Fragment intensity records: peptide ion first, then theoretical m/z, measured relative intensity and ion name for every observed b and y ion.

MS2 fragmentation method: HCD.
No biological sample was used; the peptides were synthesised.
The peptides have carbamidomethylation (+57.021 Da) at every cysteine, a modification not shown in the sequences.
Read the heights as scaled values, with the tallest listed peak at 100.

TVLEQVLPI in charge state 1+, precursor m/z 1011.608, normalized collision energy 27
m/z 670.377 intensidad 100 b6+
m/z 571.309 intensidad 39 b5+
m/z 783.461 intensidad 32 b7+
m/z 443.250 intensidad 14 b4+
m/z 314.207 intensidad 13 b3+
m/z 229.155 intensidad 13 y2+
m/z 342.239 intensidad 6 y3+
m/z 201.123 intensidad 6 b2+
m/z 880.514 intensidad 2 b8+

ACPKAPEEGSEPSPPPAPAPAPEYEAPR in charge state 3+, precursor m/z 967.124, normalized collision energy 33
m/z 731.870 intensidad 100 y14++
m/z 1197.590 intensidad 37 y11+
m/z 1029.500 intensidad 24 y9+
m/z 1365.680 intensidad 17 y13+
m/z 861.410 intensidad 14 y7+
m/z 625.313 intensidad 13 b6+
m/z 329.128 intensidad 12 b3+
m/z 1253.547 intensidad 11 b12+
m/z 431.209 intensidad 10 y7++
m/z 1437.631 intensidad 9 b14+
m/z 515.254 intensidad 9 y9++
m/z 635.315 intensidad 8 y5+
m/z 1462.733 intensidad 8 y14+
m/z 343.209 intensidad 6 y3+
m/z 599.299 intensidad 6 y11++
m/z 1268.627 intensidad 6 y12+
m/z 1100.537 intensidad 4 y10+
m/z 683.344 intensidad 4 y13++
m/z 627.277 intensidad 3 b12++
m/z 272.172 intensidad 3 y2+
m/z 980.476 intensidad 3 y19++
m/z 932.447 intensidad 2 y8+
m/z 634.817 intensidad 2 y12++
m/z 550.772 intensidad 2 y10++
m/z 1646.817 intensidad 2 y16+
m/z 472.251 intensidad 2 y4+
m/z 823.912 intensidad 2 y16++
m/z 175.119 intensidad 1 y1+
m/z 457.223 intensidad 1 b4+
m/z 780.396 intensidad 1 y15++
m/z 764.357 intensidad 1 y6+
m/z 1702.774 intensidad 1 b17+
m/z 528.260 intensidad 1 b5+
m/z 466.727 intensidad 1 y8++
m/z 1340.579 intensidad 1 b13+
m/z 719.319 intensidad 1 b14++
m/z 935.936 intensidad 1 b19++
m/z 816.372 intensidad 1 b16++
m/z 851.891 intensidad 1 b17++
m/z 754.355 intensidad 1 b7+
m/z 232.075 intensidad 1 b2+
m/z 767.846 intensidad 1 b15++

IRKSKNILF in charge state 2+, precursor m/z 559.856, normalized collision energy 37
m/z 420.774 intensidad 100 b7++
m/z 727.457 intensidad 37 b6+
m/z 477.316 intensidad 35 b8++
m/z 364.232 intensidad 30 b6++
m/z 840.541 intensidad 30 b7+
m/z 279.170 intensidad 17 y2+
m/z 613.414 intensidad 16 b5+
m/z 166.086 intensidad 16 y1+
m/z 307.211 intensidad 5 b5++

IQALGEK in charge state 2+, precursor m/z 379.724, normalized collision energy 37
m/z 333.177 intensidad 100 y3+
m/z 147.113 intensidad 73 y1+
m/z 242.150 intensidad 43 b2+
m/z 446.261 intensidad 37 y4+
m/z 517.298 intensidad 30 y5+
m/z 276.155 intensidad 23 y2+
m/z 313.187 intensidad 13 b3+
m/z 645.357 intensidad 5 y6+
m/z 259.153 intensidad 4 y5++
m/z 223.634 intensidad 2 y4++

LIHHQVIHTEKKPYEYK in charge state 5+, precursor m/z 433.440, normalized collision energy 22
m/z 395.877 intensidad 100 y9+++
m/z 600.653 intensidad 83 y14+++
m/z 227.175 intensidad 70 b2+
m/z 310.176 intensidad 57 y2+
m/z 251.150 intensidad 43 b4++
m/z 350.171 intensidad 42 y5++
m/z 593.311 intensidad 40 y9++
m/z 478.266 intensidad 31 y7++
m/z 501.293 intensidad 31 b4+
m/z 326.859 intensidad 27 b8+++
m/z 554.966 intensidad 26 y13+++
m/z 479.258 intensidad 25 y11+++
m/z 441.563 intensidad 24 y10+++
m/z 364.234 intensidad 22 b3+
m/z 489.785 intensidad 21 b8++
m/z 699.335 intensidad 21 y5+
m/z 364.714 intensidad 17 b6++
m/z 661.841 intensidad 17 y10++
m/z 414.219 intensidad 16 y6++
m/z 147.113 intensidad 14 y1+

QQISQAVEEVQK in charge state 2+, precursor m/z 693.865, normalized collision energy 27
m/z 1017.521 intensidad 100 y9+
m/z 802.430 intensidad 74 y7+
m/z 1130.605 intensidad 55 y10+
m/z 731.393 intensidad 43 y6+
m/z 632.325 intensidad 42 y5+
m/z 257.124 intensidad 35 b2+
m/z 930.489 intensidad 25 y8+
m/z 503.282 intensidad 20 y4+
m/z 275.171 intensidad 18 y2+
m/z 374.240 intensidad 16 y3+
m/z 370.208 intensidad 13 b3+
m/z 147.113 intensidad 12 y1+
m/z 457.241 intensidad 7 b4+
m/z 656.336 intensidad 4 b6+
m/z 509.264 intensidad 4 y9++
m/z 565.806 intensidad 3 y10++
m/z 585.299 intensidad 3 b5+
m/z 465.748 intensidad 2 y8++
m/z 1013.490 intensidad 2 b9+
m/z 1112.558 intensidad 2 b10+
m/z 755.405 intensidad 2 b7+
m/z 1258.664 intensidad 2 y11+
m/z 1240.617 intensidad 1 b11+
m/z 884.447 intensidad 1 b8+
m/z 629.836 intensidad 1 y11++